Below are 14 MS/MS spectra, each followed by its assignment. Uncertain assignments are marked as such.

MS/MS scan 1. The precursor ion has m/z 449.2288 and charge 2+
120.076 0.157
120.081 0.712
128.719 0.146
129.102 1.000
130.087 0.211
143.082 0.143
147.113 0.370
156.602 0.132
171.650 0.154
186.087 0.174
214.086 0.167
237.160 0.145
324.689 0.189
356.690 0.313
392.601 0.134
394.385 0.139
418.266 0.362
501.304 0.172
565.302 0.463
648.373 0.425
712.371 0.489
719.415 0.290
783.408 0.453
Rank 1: no peptide assigned
Observed mass: 896.443 Da

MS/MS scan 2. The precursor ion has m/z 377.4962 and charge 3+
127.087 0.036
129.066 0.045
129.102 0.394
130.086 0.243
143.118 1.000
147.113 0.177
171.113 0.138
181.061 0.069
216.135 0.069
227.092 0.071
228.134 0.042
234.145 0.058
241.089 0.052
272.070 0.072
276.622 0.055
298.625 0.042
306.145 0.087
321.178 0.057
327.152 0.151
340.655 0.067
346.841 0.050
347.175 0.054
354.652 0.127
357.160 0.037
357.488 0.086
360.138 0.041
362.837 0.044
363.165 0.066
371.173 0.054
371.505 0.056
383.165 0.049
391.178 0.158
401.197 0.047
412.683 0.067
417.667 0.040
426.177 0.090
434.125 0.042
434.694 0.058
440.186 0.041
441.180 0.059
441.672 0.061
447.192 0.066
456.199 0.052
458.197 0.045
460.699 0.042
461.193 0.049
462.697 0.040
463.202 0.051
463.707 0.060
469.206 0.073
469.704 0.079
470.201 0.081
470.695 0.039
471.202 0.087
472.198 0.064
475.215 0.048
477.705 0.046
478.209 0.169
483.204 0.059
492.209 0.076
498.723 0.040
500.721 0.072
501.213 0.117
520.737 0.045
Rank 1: unknown
Observed mass: 1129.467 Da

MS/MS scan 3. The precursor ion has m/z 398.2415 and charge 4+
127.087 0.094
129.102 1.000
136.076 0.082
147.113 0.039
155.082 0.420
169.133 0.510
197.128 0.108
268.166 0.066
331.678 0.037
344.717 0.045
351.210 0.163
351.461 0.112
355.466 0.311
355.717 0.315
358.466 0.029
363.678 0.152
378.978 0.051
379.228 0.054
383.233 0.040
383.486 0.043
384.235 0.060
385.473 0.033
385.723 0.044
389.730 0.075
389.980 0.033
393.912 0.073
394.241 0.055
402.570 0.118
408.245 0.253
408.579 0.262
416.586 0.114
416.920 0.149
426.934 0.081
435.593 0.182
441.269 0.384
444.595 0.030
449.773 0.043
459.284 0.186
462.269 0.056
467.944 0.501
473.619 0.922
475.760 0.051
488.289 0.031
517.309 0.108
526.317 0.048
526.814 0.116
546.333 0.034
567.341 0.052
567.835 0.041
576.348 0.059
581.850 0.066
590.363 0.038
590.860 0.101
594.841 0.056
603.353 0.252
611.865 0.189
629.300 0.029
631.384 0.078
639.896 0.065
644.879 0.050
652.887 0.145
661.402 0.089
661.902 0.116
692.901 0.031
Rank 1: not identified
Observed mass: 1588.937 Da

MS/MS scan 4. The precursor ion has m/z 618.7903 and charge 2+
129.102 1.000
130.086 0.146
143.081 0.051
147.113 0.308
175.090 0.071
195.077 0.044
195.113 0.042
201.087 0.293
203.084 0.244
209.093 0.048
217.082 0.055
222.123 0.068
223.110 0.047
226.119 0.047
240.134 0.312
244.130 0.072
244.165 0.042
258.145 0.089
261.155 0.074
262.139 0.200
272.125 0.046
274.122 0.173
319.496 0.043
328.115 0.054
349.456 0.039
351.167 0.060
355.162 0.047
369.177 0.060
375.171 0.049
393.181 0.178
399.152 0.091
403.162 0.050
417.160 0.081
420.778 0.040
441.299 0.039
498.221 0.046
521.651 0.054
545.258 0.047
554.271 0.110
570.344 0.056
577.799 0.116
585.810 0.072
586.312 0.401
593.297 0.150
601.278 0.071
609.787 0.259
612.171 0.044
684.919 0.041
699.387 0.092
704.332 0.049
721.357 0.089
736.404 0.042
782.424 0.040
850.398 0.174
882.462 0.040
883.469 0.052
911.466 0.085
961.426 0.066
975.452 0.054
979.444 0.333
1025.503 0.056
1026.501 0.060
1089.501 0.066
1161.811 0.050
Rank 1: EKEEQSIMDK - 99%
PTMs: none | Formula: C50H85N13O21S | Bond coverage: 8 of 9 | Source protein: Cleavage stimulation factor subunit 2 isoform X1 (LOC113505766, A0A7E5WU60) | Observed mass: 1235.566 Da
What each peak is:
129.102 1.000 y1-H2O
130.086 0.146 y1-NH3
143.081 0.051 n/a
147.113 0.308 y1
175.090 0.071 n/a
195.077 0.044 n/a
195.113 0.042 n/a
201.087 0.293 n/a
203.084 0.244 n/a
209.093 0.048 n/a
217.082 0.055 n/a
222.123 0.068 n/a
223.110 0.047 n/a
226.119 0.047 n/a
240.134 0.312 b2-H2O
244.130 0.072 y2-H2O
244.165 0.042 n/a
258.145 0.089 b2
261.155 0.074 n/a
262.139 0.200 y2
272.125 0.046 n/a
274.122 0.173 n/a
319.496 0.043 n/a
328.115 0.054 n/a
349.456 0.039 n/a
351.167 0.060 n/a
355.162 0.047 n/a
369.177 0.060 b3-H2O
375.171 0.049 y3-H2O
393.181 0.178 y3
399.152 0.091 n/a
403.162 0.050 n/a
417.160 0.081 n/a
420.778 0.040 n/a
441.299 0.039 n/a
498.221 0.046 b4-H2O
521.651 0.054 n/a
545.258 0.047 n/a
554.271 0.110 y9^2
570.344 0.056 n/a
577.799 0.116 n/a
585.810 0.072 n/a
586.312 0.401 n/a
593.297 0.150 y5
601.278 0.071 n/a
609.787 0.259 p-H2O^2
612.171 0.044 n/a
684.919 0.041 n/a
699.387 0.092 n/a
704.332 0.049 y6-NH3
721.357 0.089 y6
736.404 0.042 n/a
782.424 0.040 n/a
850.398 0.174 y7
882.462 0.040 n/a
883.469 0.052 n/a
911.466 0.085 n/a
961.426 0.066 y8-H2O
975.452 0.054 b8
979.444 0.333 y8
1025.503 0.056 n/a
1026.501 0.060 n/a
1089.501 0.066 n/a
1161.811 0.050 n/a

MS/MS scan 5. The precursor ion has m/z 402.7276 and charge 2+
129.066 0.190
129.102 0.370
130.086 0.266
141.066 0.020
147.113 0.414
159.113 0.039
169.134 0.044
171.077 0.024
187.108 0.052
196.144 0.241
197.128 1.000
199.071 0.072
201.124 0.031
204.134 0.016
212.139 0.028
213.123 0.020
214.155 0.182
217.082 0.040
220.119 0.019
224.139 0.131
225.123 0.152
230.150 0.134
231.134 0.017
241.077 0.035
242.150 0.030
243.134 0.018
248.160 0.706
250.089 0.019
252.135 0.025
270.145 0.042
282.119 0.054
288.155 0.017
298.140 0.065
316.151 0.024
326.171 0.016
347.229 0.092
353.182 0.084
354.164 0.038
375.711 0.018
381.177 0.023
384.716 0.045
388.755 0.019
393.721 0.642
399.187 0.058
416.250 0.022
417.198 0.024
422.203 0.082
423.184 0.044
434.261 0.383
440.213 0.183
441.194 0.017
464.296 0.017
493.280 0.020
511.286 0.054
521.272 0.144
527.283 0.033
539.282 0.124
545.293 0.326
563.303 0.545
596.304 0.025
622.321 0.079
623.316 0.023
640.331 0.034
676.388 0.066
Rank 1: QIESVTK - 98%
PTMs: none | Formula: C34H61N9O13 | Bond coverage: 6 of 6 | Source protein: Venom dipeptidyl peptidase 4 (LOC113501552, A0A7E5WD01) | Observed mass: 803.441 Da
What each peak is:
129.066 0.190 n/a
129.102 0.370 y1-H2O
130.086 0.266 y1-NH3
141.066 0.020 n/a
147.113 0.414 y1
159.113 0.039 internal-SV-CO
169.134 0.044 n/a
171.077 0.024 n/a
187.108 0.052 internal-SV
196.144 0.241 n/a
197.128 1.000 n/a
199.071 0.072 internal-ES-H2O
201.124 0.031 internal-VT
204.134 0.016 n/a
212.139 0.028 n/a
213.123 0.020 n/a
214.155 0.182 a2
217.082 0.040 internal-ES
220.119 0.019 n/a
224.139 0.131 b2-H2O
225.123 0.152 b2-NH3
230.150 0.134 y2-H2O
231.134 0.017 y2-NH3
241.077 0.035 n/a
242.150 0.030 b2
243.134 0.018 internal-IE
248.160 0.706 y2
250.089 0.019 n/a
252.135 0.025 n/a
270.145 0.042 internal-SVT-H2O
282.119 0.054 n/a
288.155 0.017 internal-SVT
298.140 0.065 internal-ESV-H2O
316.151 0.024 internal-ESV
326.171 0.016 n/a
347.229 0.092 y3
353.182 0.084 b3-H2O
354.164 0.038 b3-NH3
375.711 0.018 n/a
381.177 0.023 n/a
384.716 0.045 n/a
388.755 0.019 n/a
393.721 0.642 p-H2O^2
399.187 0.058 n/a
416.250 0.022 y4-H2O
417.198 0.024 internal-ESVT
422.203 0.082 n/a
423.184 0.044 n/a
434.261 0.383 y4
440.213 0.183 b4-H2O
441.194 0.017 b4-NH3
464.296 0.017 n/a
493.280 0.020 n/a
511.286 0.054 n/a
521.272 0.144 n/a
527.283 0.033 n/a
539.282 0.124 b5-H2O
545.293 0.326 y5-H2O
563.303 0.545 y5
596.304 0.025 n/a
622.321 0.079 n/a
623.316 0.023 n/a
640.331 0.034 b6-H2O
676.388 0.066 y6

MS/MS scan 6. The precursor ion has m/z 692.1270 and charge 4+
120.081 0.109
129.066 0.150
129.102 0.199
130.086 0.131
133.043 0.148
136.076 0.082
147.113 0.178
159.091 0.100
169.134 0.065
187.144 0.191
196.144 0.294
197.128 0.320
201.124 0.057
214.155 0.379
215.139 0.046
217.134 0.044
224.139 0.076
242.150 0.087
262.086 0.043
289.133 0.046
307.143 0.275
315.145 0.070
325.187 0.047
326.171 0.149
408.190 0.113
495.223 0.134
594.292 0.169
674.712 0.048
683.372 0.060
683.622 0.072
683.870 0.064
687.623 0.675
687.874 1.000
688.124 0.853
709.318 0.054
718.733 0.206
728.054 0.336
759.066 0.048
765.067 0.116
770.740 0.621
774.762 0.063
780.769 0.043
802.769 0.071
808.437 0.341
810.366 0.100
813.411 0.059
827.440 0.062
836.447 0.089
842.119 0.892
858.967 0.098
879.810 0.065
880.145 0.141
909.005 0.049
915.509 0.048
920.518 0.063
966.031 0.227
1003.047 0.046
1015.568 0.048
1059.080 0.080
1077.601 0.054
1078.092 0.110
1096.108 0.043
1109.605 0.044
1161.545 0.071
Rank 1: QITLQC[+57.0215]FRATLARALLVTDVSTC[+57.0215]K - 99%
PTMs: carbamidomethylation on C6 and carbamidomethylation on C23 | Formula: C119H205N35O36S2 | Bond coverage: 13 of 23 | Source protein: E3 ubiquitin-protein ligase (LOC113500132, A0A7E5W7Z3) | Observed mass: 2764.479 Da
What each peak is:
120.081 0.109 immonium F
129.066 0.150 n/a
129.102 0.199 y1-H2O
130.086 0.131 y1-NH3
133.043 0.148 immonium C(cam)
136.076 0.082 n/a
147.113 0.178 y1
159.091 0.100 n/a
169.134 0.065 n/a
187.144 0.191 internal-IT-CO
196.144 0.294 n/a
197.128 0.320 internal-IT-H2O
201.124 0.057 internal-VT
214.155 0.379 a2
215.139 0.046 internal-IT
217.134 0.044 n/a
224.139 0.076 b2-H2O
242.150 0.087 b2
262.086 0.043 internal-TC[+57.0215]
289.133 0.046 y5-NH3^2
307.143 0.275 y2
315.145 0.070 n/a
325.187 0.047 b3-H2O
326.171 0.149 b3-NH3
408.190 0.113 y3
495.223 0.134 y4
594.292 0.169 y5
674.712 0.048 y18^3
683.372 0.060 n/a
683.622 0.072 n/a
683.870 0.064 n/a
687.623 0.675 p-H2O^4
687.874 1.000 p-NH3^4
688.124 0.853 p-NH3^4 isotope
709.318 0.054 y6
718.733 0.206 n/a
728.054 0.336 y19^3
759.066 0.048 n/a
765.067 0.116 n/a
770.740 0.621 y20^3
774.762 0.063 n/a
780.769 0.043 n/a
802.769 0.071 n/a
808.437 0.341 y21^3
810.366 0.100 y7
813.411 0.059 n/a
827.440 0.062 n/a
836.447 0.089 n/a
842.119 0.892 y22^3
858.967 0.098 n/a
879.810 0.065 y23^3
880.145 0.141 y23^3 isotope
909.005 0.049 n/a
915.509 0.048 n/a
920.518 0.063 b16-NH3^2
966.031 0.227 n/a
1003.047 0.046 y18-NH3^2
1015.568 0.048 n/a
1059.080 0.080 n/a
1077.601 0.054 b19-H2O^2
1078.092 0.110 b19-NH3^2
1096.108 0.043 n/a
1109.605 0.044 n/a
1161.545 0.071 n/a

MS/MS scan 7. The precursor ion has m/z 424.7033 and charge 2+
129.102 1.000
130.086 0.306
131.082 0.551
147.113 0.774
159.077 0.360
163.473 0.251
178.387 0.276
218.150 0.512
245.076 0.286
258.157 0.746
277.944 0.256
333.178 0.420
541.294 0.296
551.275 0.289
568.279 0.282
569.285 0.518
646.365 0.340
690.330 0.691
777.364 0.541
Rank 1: ASDELDAK - 90%
PTMs: none | Formula: C34H57N9O16 | Bond coverage: 5 of 7 | Source protein: Gamma-tubulin complex component 6 (LOC113495581, A0A7E5VPD4) | Observed mass: 847.392 Da
What each peak is:
129.102 1.000 y1-H2O
130.086 0.306 y1-NH3
131.082 0.551 a2
147.113 0.774 y1
159.077 0.360 b2
163.473 0.251 n/a
178.387 0.276 n/a
218.150 0.512 y2
245.076 0.286 internal-DE
258.157 0.746 n/a
277.944 0.256 n/a
333.178 0.420 y3
541.294 0.296 n/a
551.275 0.289 n/a
568.279 0.282 n/a
569.285 0.518 n/a
646.365 0.340 n/a
690.330 0.691 y6
777.364 0.541 y7

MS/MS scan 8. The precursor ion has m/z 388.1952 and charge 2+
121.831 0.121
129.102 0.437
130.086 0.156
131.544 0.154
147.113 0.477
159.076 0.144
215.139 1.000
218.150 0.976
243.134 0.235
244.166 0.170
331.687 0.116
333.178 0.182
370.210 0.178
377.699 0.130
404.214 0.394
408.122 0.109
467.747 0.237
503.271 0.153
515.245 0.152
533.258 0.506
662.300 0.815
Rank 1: LEEADAK - 99%
PTMs: none | Formula: C32H54N8O14 | Bond coverage: 6 of 6 | Source protein: Clathrin heavy chain (LOC113493842, A0A7E5VH70) | Observed mass: 774.376 Da
What each peak is:
121.831 0.121 n/a
129.102 0.437 y1-H2O
130.086 0.156 y1-NH3
131.544 0.154 n/a
147.113 0.477 y1
159.076 0.144 n/a
215.139 1.000 a2
218.150 0.976 y2
243.134 0.235 b2
244.166 0.170 n/a
331.687 0.116 n/a
333.178 0.182 y3
370.210 0.178 n/a
377.699 0.130 n/a
404.214 0.394 y4
408.122 0.109 n/a
467.747 0.237 n/a
503.271 0.153 n/a
515.245 0.152 y5-H2O
533.258 0.506 y5
662.300 0.815 y6

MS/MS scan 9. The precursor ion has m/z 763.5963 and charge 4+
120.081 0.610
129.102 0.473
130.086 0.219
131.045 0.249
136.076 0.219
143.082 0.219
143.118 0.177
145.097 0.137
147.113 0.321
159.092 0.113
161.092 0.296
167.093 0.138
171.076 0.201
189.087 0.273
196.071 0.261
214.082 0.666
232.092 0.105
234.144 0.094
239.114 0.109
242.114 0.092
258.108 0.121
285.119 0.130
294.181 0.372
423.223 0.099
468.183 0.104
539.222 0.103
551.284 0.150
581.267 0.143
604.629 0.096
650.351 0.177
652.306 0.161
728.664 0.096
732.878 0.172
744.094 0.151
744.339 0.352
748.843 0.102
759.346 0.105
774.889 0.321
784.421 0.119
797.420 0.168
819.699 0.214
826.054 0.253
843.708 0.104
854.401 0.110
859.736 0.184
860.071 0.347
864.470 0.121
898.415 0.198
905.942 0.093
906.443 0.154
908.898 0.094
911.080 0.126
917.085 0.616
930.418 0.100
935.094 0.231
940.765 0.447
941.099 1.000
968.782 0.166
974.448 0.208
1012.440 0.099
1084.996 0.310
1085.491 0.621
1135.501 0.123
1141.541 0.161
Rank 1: no peptide assigned
Observed mass: 3050.356 Da

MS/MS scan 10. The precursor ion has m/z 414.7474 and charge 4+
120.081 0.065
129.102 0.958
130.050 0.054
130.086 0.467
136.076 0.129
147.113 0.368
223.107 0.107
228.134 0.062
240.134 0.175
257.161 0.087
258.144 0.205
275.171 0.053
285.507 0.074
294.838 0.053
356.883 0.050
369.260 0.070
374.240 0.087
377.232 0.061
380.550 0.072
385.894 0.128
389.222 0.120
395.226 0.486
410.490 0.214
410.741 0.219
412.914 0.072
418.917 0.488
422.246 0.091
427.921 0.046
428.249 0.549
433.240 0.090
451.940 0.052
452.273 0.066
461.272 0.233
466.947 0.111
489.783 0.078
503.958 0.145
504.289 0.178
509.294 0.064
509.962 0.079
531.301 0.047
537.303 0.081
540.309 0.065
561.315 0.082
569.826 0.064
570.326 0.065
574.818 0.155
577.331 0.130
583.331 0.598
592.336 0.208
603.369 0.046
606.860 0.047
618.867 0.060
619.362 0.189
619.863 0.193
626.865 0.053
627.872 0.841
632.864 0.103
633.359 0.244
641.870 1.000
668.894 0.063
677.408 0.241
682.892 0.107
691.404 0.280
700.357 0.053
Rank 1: KEASNGLLEKVIVQK - 45%; other - 55%
Observed mass: 1654.960 Da
What each peak is:
120.081 0.065 n/a
129.102 0.958 y1-H2O
130.050 0.054 n/a
130.086 0.467 y1-NH3
136.076 0.129 n/a
147.113 0.368 y1
223.107 0.107 n/a
228.134 0.062 n/a
240.134 0.175 b2-H2O
257.161 0.087 y2-H2O
258.144 0.205 b2
275.171 0.053 y2
285.507 0.074 n/a
294.838 0.053 n/a
356.883 0.050 n/a
369.260 0.070 n/a
374.240 0.087 y3
377.232 0.061 n/a
380.550 0.072 n/a
385.894 0.128 n/a
389.222 0.120 n/a
395.226 0.486 n/a
410.490 0.214 p-NH3^4
410.741 0.219 p-NH3^4 isotope
412.914 0.072 n/a
418.917 0.488 n/a
422.246 0.091 n/a
427.921 0.046 n/a
428.249 0.549 b12^3
433.240 0.090 n/a
451.940 0.052 n/a
452.273 0.066 n/a
461.272 0.233 b13^3
466.947 0.111 y13^3
489.783 0.078 n/a
503.958 0.145 b14^3
504.289 0.178 b14^3 isotope
509.294 0.064 n/a
509.962 0.079 y14^3
531.301 0.047 n/a
537.303 0.081 n/a
540.309 0.065 n/a
561.315 0.082 n/a
569.826 0.064 n/a
570.326 0.065 n/a
574.818 0.155 n/a
577.331 0.130 n/a
583.331 0.598 n/a
592.336 0.208 n/a
603.369 0.046 n/a
606.860 0.047 n/a
618.867 0.060 n/a
619.362 0.189 n/a
619.863 0.193 n/a
626.865 0.053 n/a
627.872 0.841 n/a
632.864 0.103 b12-H2O^2
633.359 0.244 b12-NH3^2
641.870 1.000 b12^2
668.894 0.063 n/a
677.408 0.241 n/a
682.892 0.107 b13-NH3^2
691.404 0.280 b13^2
700.357 0.053 b7

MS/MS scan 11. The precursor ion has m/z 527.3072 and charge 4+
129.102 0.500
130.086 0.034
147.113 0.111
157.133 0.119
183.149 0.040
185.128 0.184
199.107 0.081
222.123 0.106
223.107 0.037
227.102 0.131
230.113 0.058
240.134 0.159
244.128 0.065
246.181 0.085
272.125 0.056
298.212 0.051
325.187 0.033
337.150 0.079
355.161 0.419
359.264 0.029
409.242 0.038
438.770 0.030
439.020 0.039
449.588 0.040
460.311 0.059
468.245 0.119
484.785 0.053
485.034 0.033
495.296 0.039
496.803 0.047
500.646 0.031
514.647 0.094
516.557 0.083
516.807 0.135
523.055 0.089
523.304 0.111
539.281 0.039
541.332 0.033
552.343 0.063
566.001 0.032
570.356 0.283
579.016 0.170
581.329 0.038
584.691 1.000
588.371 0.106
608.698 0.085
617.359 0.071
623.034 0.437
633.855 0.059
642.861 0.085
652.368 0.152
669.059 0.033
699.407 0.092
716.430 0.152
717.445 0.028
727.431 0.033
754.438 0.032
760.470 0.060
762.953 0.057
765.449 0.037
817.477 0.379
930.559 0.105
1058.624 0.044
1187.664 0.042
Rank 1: none found
Observed mass: 2105.200 Da

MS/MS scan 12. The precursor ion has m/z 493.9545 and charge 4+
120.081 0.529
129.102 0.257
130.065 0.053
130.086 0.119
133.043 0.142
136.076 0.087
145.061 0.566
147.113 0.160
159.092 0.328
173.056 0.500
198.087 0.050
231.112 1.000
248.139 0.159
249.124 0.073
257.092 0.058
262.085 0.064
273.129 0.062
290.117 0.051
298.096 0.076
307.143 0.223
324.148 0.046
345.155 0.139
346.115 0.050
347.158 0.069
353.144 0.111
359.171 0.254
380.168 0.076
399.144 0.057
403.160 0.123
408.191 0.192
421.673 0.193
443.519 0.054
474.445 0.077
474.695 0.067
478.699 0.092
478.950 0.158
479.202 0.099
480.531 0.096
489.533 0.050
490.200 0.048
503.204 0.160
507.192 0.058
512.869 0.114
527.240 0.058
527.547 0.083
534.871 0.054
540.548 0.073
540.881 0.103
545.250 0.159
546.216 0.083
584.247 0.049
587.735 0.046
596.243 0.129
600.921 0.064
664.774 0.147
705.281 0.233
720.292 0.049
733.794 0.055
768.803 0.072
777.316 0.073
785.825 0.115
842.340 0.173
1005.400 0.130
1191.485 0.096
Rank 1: not identified
Observed mass: 1971.789 Da

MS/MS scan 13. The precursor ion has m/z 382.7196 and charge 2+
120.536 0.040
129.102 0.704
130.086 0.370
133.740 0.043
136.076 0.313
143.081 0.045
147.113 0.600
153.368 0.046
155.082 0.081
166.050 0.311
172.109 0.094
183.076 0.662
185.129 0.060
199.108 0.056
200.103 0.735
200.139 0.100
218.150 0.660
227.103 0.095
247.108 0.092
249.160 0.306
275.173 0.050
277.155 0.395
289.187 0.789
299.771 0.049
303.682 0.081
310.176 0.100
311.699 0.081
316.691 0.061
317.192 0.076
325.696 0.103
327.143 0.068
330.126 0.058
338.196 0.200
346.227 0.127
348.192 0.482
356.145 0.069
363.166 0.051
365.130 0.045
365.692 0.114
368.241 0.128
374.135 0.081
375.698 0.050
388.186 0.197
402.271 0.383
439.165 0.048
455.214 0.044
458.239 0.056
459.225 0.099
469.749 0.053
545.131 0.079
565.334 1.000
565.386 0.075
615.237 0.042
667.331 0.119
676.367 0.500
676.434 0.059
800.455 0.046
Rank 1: AQYLAAK - 85%; other - 15%
PTMs: none | Formula: C35H57N9O10 | Bond coverage: 5 of 6 | Source protein: CCR4-NOT transcription complex subunit 3 (LOC113491996, A0A7E5V9U4) | Observed mass: 763.425 Da
What each peak is:
120.536 0.040 n/a
129.102 0.704 y1-H2O
130.086 0.370 y1-NH3
133.740 0.043 n/a
136.076 0.313 immonium Y
143.081 0.045 internal-AA
147.113 0.600 y1
153.368 0.046 n/a
155.082 0.081 n/a
166.050 0.311 n/a
172.109 0.094 a2
183.076 0.662 b2-NH3
185.129 0.060 internal-LA
199.108 0.056 n/a
200.103 0.735 b2
200.139 0.100 y2-H2O
218.150 0.660 y2
227.103 0.095 n/a
247.108 0.092 n/a
249.160 0.306 internal-YL-CO
275.173 0.050 n/a
277.155 0.395 internal-YL
289.187 0.789 y3
299.771 0.049 n/a
303.682 0.081 n/a
310.176 0.100 n/a
311.699 0.081 n/a
316.691 0.061 n/a
317.192 0.076 n/a
325.696 0.103 n/a
327.143 0.068 n/a
330.126 0.058 n/a
338.196 0.200 n/a
346.227 0.127 n/a
348.192 0.482 internal-YLA
356.145 0.069 n/a
363.166 0.051 b3
365.130 0.045 n/a
365.692 0.114 n/a
368.241 0.128 n/a
374.135 0.081 n/a
375.698 0.050 n/a
388.186 0.197 n/a
402.271 0.383 y4
439.165 0.048 n/a
455.214 0.044 n/a
458.239 0.056 b4-H2O
459.225 0.099 b4-NH3
469.749 0.053 n/a
545.131 0.079 n/a
565.334 1.000 y5
565.386 0.075 n/a
615.237 0.042 n/a
667.331 0.119 n/a
676.367 0.500 y6-NH3
676.434 0.059 n/a
800.455 0.046 n/a

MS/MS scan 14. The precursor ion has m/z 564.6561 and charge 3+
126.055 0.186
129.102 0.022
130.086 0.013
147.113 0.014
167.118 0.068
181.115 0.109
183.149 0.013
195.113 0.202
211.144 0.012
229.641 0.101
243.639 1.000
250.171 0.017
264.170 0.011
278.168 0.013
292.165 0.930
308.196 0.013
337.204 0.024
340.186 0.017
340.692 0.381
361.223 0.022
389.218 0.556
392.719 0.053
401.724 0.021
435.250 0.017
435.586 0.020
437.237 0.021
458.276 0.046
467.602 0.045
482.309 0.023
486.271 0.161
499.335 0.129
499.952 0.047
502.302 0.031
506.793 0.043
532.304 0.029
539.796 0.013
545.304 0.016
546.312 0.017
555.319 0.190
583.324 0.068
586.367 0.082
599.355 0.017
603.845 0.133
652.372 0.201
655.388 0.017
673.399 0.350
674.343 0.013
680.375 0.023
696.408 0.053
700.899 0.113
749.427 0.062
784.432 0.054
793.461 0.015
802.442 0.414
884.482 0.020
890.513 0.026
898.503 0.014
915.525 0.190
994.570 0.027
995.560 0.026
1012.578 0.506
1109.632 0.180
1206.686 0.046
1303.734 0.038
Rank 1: no confident match
Observed mass: 1690.946 Da

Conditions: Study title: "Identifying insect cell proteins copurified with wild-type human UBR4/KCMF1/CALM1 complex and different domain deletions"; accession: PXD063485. In terms of species, the sample is from Trichoplusia ni. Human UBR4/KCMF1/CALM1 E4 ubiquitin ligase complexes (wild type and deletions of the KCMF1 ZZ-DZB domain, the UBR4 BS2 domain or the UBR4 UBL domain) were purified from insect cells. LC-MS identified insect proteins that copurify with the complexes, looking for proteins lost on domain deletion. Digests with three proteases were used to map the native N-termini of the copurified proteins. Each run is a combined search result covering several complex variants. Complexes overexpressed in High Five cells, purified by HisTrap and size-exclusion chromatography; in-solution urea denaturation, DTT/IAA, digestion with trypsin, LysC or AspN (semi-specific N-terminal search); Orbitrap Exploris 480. Sample details: strain: High Five cells; material: purified recombinant human UBR4/KCMF1/CALM1 complex with copurified insect proteins; extract: HisTrap affinity and size-exclusion purification. The proteins were cleaved with trypsin. MS instrument: Orbitrap Exploris 480 | fragmentation: HCD.